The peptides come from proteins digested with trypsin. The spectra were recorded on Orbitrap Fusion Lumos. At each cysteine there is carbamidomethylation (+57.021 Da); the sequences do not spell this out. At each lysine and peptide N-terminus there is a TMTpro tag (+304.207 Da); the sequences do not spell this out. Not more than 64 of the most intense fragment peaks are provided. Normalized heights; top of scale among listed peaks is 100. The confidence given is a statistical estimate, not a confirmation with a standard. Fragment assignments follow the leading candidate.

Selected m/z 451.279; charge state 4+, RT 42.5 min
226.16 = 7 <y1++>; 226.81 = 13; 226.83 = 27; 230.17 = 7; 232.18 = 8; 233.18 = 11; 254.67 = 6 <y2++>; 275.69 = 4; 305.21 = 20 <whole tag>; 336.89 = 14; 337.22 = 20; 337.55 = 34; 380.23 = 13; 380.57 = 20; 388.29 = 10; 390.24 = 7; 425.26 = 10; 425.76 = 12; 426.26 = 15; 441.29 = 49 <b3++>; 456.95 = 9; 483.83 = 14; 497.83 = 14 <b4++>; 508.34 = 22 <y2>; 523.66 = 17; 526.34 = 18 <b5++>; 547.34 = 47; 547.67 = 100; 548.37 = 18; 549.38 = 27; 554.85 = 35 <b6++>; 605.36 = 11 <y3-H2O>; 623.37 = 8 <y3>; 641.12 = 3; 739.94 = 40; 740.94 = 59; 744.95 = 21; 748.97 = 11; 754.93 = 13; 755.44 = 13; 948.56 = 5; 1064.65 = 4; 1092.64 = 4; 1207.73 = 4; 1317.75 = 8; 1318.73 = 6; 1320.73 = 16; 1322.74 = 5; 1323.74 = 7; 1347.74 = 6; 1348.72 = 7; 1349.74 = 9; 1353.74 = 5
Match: KSGIGGADGK (firm)
Modifications: only the fixed ones; Monoisotopic mass: 1801.0879 Da; Share of listed intensity explained: 21%; Backbone bonds with an ion: 7 of 9; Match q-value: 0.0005; Measured neutral mass: 1801.087 Da; Order not shown by the fragments: K1-G3